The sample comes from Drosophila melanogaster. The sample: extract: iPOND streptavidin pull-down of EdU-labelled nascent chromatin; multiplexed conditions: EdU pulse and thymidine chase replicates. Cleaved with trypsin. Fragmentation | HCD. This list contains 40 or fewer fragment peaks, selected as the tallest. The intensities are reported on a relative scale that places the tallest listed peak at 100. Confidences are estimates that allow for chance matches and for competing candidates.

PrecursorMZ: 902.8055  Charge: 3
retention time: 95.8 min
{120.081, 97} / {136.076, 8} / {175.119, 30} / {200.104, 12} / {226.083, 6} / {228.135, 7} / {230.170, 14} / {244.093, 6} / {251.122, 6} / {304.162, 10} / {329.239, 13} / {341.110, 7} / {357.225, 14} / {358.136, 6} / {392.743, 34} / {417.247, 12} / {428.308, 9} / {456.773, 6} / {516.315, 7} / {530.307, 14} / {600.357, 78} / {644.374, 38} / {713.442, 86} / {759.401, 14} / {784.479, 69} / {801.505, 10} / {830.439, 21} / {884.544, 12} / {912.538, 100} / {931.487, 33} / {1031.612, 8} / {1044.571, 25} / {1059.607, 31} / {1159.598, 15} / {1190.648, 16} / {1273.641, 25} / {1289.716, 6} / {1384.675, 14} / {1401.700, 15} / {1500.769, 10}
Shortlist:
* [TMT6plex]-VVGDLAQFM[Oxidation]VQNDLTADQVLER (0.99)
Calculated monoisotopic mass: 2705.3897 Da; Mass error: +1.8 ppm; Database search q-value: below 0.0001; Observed mass: 2705.395 Da
Peak annotations: 912.538: b(7)+ | 120.081: immonium F | 713.442: b(5)+ | 600.357: b(4)+ | 784.479: b(6)+ | 644.374: y(5)+ | 931.487: y(8)+ | 1059.607: b(8)+ | 175.119: y(1)+ | 1044.571: y(9)+ | 1273.641: y(11)+ | 830.439: y(7)+ | 1159.598: y(10)+ | 1401.700: y(12)+ | 1384.675: y(12)-NH3+ | 759.401: y(6)+ | 230.170: intact tag | 329.239: b(1)+ | 417.247: y(3)+ | 884.544: a(7)+ | 200.104: AQ internal | 1500.769: y(13)+ | 304.162: y(2)+ | 428.308: b(2)+ | 1031.612: a(8)+ | 228.135: VQ internal | 516.315: y(4)+ | 358.136: QND internal | 244.093: DQ internal